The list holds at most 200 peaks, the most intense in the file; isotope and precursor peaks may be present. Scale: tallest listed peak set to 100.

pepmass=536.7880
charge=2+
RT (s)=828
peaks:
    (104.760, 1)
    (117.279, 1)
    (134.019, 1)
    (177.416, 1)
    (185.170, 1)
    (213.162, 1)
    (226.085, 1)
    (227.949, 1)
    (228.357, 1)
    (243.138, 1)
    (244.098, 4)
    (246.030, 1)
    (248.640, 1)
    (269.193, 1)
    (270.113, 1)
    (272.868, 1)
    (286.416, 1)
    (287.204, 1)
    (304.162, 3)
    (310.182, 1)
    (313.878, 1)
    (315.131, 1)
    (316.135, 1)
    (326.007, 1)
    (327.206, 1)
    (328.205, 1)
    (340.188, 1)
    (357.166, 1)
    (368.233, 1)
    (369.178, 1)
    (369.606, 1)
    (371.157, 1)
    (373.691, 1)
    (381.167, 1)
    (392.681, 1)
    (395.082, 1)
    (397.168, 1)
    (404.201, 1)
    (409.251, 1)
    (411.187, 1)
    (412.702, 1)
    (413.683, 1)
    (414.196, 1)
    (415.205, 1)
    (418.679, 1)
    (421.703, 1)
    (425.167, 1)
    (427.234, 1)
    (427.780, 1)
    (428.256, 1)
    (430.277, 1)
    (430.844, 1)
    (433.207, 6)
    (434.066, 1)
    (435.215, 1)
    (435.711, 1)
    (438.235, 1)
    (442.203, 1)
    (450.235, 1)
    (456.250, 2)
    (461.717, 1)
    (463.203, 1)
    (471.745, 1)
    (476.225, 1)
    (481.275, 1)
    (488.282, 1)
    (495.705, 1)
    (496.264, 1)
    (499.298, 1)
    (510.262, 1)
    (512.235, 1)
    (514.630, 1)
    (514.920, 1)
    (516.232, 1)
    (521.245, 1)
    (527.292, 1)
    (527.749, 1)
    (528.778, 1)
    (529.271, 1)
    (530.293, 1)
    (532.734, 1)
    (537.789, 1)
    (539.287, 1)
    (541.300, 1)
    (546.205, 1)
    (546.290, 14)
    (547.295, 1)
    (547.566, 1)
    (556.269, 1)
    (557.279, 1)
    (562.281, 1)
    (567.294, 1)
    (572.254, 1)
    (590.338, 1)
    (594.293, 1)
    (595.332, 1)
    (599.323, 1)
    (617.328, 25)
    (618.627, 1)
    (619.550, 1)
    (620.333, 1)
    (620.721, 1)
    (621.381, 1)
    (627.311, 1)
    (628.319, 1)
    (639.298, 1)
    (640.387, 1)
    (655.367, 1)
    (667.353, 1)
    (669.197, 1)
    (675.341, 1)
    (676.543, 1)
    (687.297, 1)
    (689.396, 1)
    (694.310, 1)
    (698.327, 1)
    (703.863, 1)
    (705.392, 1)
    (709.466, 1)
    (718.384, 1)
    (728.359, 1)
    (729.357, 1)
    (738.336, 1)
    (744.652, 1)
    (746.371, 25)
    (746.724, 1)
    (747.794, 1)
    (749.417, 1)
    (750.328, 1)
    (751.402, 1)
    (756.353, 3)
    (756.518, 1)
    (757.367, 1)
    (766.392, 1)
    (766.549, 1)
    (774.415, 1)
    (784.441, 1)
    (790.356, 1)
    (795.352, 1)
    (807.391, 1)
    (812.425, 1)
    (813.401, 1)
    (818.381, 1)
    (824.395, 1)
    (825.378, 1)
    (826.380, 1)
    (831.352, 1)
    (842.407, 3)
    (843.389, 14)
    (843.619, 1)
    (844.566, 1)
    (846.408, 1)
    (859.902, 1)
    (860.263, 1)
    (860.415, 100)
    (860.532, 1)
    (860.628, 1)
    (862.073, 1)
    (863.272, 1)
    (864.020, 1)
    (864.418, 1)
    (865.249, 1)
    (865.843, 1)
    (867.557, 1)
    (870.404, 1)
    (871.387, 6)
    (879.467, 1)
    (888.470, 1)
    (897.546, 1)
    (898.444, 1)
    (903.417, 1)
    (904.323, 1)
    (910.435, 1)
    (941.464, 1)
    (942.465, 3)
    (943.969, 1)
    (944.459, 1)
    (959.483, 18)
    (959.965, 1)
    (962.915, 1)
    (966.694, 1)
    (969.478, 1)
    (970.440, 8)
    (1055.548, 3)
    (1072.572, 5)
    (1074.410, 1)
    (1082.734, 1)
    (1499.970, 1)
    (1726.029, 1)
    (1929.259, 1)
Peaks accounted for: y2 +ER at 304.162 | y3 +E at 433.207 | y4 +L at 546.290 | y5 +A at 617.328 | y6 +E at 746.371 | y6^2+ at 373.691 | y7 +N at 860.415 | y8 +V at 959.483 | b2 +LV at 213.162 | b3 +N at 327.206 | b4 +E at 456.250 | y5-H2O at 599.323 | y6-H2O at 728.359 | y7-H2O at 842.407 | y7-NH3 at 843.389 | y7-H2O^2+ at 421.703 | y8-H2O at 941.464 | y8-NH3 at 942.465 | b4-H2O at 438.235 | b5-NH3 at 510.262 | b7-H2O at 751.402 | p at 1072.572 | internal-NEA at 315.131 | internal-NEA 13C at 316.135 | y4 13C at 547.295
What it could be:
1. LVNEALEER (0.99)
PTMs: none
Error: +5.0 ppm
Intensity explained: 75%
Bonds covered: 7 of 8
Source protein: Glycerol-3-phosphate dehydrogenase (AM587_10005591, W2GX94)
Location: 138-146
Observed mass: 1071.561 Da

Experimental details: The origin of the sample is Phytophthora nicotianae. Experimental condition: material: zoospore flagella membrane fraction; time: zoospore stage; medium: V8 liquid medium, then 2% water agar for 7 days, zoospores released in water; extract: membrane-enriched (Mem-PER), SDS-PAGE gel band in-gel tryptic digest. Cleavage enzyme: trypsin. Data were collected on timsTOF Pro.